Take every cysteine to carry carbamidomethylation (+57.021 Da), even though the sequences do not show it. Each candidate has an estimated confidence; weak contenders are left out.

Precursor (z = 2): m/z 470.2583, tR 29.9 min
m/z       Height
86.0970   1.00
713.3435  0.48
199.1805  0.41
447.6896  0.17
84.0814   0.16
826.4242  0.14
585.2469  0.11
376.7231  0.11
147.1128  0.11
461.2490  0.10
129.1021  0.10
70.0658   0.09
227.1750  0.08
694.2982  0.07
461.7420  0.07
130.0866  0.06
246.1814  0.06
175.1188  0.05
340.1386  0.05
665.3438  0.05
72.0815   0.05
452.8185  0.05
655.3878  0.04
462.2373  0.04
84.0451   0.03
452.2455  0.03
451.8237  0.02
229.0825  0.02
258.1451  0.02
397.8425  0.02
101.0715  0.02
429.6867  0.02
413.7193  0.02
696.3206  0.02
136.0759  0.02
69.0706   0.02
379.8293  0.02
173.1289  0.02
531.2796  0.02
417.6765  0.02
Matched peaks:
mz,ion
147.1128,y1 +K
713.3435,y6
826.4242,y7 +I
413.7193,y7^2
227.1750,b2 +II
665.3438,b6
129.1021,y1-18
130.0866,y1-17
258.1451,y2-17
696.3206,y6-17
199.1805,a2
461.2490,precursor-18^2
461.7420,precursor-17^2
84.0451,Q-17 immonium
84.0814,K-17 immonium
86.0970,L/I immonium
101.0715,Q immonium
Call: IISSIEQK with a sodium ion in place of a proton (+21.982 Da); the site is not settled
Probability correct: 90%
Species: Mus musculus
Neutral mass: 938.502 Da

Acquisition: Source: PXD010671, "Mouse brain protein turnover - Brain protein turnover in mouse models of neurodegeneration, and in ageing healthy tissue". The specimen is from Mus musculus. Recorded for this sample: medium: heavy lysine (13C6-lysine) diet. Protein digestion was performed with trypsin. The peptide ions were fragmented by HCD; the mass spectrometer was Q Exactive.